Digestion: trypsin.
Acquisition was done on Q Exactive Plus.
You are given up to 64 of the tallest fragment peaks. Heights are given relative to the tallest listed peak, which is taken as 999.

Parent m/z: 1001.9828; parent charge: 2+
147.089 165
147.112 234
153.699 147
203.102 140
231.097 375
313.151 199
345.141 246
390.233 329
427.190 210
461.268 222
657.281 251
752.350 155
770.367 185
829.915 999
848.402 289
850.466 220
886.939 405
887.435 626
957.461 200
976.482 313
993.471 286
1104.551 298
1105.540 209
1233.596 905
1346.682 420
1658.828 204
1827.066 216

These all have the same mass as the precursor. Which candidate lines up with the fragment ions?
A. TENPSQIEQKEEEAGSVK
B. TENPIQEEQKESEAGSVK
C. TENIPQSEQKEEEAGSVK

A. Count of matched b and y ions: 15 for A, 8 for B and 13 for C.

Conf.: 99%
Matched peaks:
- y1 +K, 147.112
- y4 +GSV, 390.233
- y5 +A, 461.268
- y8 +EEE, 848.402
- y9 +K, 976.482
- y10 +Q, 1104.551
- y11 +E, 1233.596
- y12 +I, 1346.682
- y15 +PSQ, 1658.828
- y15 2+, 829.915
- y16 2+ +N, 886.939
- b2 +TE, 231.097
- b3 +N, 345.141
- b6 +PSQ, 657.281
- b7 +I, 770.367
- b7-H2O, 752.350
- a2, 203.102
- precursor-NH3 2+, 993.471
- int(PSQ), 313.151
- int(NPSQ), 427.190
- y16 2+ iso1, 887.435